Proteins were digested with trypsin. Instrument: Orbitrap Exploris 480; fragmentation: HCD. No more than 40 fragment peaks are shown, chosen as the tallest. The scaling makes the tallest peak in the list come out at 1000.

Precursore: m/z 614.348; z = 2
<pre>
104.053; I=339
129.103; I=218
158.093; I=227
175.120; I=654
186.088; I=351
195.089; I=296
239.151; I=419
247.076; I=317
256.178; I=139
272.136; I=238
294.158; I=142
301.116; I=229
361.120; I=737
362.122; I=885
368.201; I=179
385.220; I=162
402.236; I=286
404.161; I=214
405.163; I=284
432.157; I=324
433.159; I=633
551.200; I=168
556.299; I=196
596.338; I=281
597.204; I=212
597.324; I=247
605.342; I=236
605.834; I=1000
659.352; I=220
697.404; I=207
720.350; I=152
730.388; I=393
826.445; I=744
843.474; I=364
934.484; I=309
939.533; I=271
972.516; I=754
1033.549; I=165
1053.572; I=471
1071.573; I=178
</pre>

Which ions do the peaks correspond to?
y1 +R: 175.12
y5: 659.35
y6 +A: 730.39
y7 +L: 843.47
y8 +E: 972.52
b2 +VR: 256.18
b3 +E: 385.22
b6 +LAQ: 697.40
b7 +E: 826.45
b8 +I: 939.53
b9 +N: 1053.57
y1-NH3: 158.09
y2-NH3: 272.14
y9-NH3++: 556.30
b2-NH3: 239.15
precursor-H2O++: 605.34
precursor-NH3++: 605.83

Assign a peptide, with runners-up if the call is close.
  VRELAQEINR (secure, 99%)

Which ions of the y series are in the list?
y1, y5, y6, y7 and y8.

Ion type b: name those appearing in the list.
b2, b3, b6, b7, b8 and b9.

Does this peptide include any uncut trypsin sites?
1, namely after R2.